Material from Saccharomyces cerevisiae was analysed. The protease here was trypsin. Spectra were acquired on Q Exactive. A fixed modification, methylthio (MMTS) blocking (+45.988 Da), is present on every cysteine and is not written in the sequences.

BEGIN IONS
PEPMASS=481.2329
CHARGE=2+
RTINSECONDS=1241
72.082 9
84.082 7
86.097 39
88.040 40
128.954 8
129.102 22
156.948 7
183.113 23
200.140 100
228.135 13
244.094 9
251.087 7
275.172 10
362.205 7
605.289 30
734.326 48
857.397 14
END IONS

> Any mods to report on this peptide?
No, nothing to report.

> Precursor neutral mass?
Neutral mass: 960.451 Da; formula: (m/z − 1.00728) × 2.

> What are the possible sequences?
NIENESQK [99%]

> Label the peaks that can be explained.
y2 275.172; y3 362.205; y5 605.289; y6 734.326; b2 228.135; y1-H2O 129.102; a2 200.140; internal EN 244.094; immonium K-NH3 84.082; immonium L/I 86.097

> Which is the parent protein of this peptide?
COPII coat assembly protein SEC16 (SEC16, P48415), residues 396 to 403.